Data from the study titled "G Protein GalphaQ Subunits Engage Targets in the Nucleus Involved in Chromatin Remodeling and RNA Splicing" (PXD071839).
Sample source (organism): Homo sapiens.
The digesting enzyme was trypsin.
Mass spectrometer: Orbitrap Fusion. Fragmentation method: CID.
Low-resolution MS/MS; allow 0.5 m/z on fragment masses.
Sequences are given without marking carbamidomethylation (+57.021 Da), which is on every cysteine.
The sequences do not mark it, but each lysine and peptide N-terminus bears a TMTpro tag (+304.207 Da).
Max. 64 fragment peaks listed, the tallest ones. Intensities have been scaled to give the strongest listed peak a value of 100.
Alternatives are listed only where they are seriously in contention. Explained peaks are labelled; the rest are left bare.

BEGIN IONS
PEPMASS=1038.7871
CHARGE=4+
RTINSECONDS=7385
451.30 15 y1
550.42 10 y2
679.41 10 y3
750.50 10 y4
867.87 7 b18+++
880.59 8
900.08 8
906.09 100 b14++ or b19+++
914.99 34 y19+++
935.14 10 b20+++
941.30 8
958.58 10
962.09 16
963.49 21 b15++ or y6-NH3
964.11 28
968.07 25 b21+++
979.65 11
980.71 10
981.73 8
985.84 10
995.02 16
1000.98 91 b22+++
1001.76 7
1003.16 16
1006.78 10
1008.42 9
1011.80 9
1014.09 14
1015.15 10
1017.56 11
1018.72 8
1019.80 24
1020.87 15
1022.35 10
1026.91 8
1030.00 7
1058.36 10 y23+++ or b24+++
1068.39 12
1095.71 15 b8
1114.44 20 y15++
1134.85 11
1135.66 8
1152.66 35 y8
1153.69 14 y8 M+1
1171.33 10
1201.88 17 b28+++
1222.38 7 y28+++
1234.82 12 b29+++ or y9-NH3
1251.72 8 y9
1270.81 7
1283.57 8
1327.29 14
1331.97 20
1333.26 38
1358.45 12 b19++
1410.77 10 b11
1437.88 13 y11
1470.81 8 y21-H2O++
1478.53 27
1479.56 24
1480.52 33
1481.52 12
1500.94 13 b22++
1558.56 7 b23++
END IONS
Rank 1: ALLGFSSDVTDREDDKNQDSVVN[Deamidated]GTEAEVK
Certainty: 0.80
Alternatives: another sequence or form (confidence 0.20)
Neutral mass: 4151.119 Da